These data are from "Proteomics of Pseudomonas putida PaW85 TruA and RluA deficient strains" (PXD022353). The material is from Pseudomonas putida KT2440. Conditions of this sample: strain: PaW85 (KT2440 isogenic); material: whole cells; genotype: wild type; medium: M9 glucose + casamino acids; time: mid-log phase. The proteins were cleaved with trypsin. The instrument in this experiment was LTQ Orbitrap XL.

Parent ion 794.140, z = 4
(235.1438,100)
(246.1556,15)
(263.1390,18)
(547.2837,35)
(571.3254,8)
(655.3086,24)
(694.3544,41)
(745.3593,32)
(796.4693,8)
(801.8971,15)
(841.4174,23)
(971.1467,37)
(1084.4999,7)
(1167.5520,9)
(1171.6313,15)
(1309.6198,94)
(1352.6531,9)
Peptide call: YVNEVAYREFITEHLPQNEFFGESVR (prob. 0.60)
Precursor neutral mass: 3172.531 Da
Identified fragments:
(235.1438,100) (a2)
(246.1556,15) (?)
(263.1390,18) (b2)
(547.2837,35) (y5)
(571.3254,8) (?)
(655.3086,24) (y11^2+)
(694.3544,41) (y6)
(745.3593,32) (?)
(796.4693,8) (?)
(801.8971,15) (?)
(841.4174,23) (y7)
(971.1467,37) (y24^3+)
(1084.4999,7) (y9)
(1167.5520,9) (?)
(1171.6313,15) (?)
(1309.6198,94) (y11)
(1352.6531,9) (?)